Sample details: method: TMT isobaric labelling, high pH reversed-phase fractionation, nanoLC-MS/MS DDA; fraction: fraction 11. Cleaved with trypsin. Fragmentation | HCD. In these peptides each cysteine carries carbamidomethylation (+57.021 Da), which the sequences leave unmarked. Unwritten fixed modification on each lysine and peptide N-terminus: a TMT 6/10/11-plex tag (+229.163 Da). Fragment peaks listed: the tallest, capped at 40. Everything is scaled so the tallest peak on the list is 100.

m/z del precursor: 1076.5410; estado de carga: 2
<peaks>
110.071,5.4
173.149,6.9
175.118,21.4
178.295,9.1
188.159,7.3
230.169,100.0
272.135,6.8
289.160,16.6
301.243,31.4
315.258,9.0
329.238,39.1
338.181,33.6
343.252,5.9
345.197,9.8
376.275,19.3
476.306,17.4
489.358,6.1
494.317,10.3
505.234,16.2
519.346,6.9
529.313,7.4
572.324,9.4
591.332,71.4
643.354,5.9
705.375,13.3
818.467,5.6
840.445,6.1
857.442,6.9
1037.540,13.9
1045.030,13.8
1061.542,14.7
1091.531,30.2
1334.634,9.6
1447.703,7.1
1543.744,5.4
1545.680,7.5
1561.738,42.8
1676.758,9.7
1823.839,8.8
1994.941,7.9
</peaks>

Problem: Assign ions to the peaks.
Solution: 175.118 is y1, 289.160 is y2, 505.234 is y4, 1091.531 is y10, 1447.703 is y14, 1561.738 is y15, 1676.758 is y16, 1823.839 is y17, 329.238 is b1, 476.306 is b2, 591.332 is b3, 705.375 is b4, 818.467 is b5, 1061.542 is b8, 272.135 is y2-NH3, 1543.744 is y15-H2O, 301.243 is a1, 230.169 is intact tag

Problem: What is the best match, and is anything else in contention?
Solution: VFN(+0.98)NIGADLLSGSESENR
Probability: 99%

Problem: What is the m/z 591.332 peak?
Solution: mz=591.332; ion=b3; description=the first 3 residues (VFN), charge 1+

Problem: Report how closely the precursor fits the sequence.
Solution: By calculation the m/z is 1076.5396, which means an error of +1.3 ppm.

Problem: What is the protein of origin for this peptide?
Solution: SCY1-like protein 2 (Scyl2, Q8CFE4, Mus musculus), residues 648 to 665.

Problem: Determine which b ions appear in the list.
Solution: b1, b2, b3, b4, b5 and b8.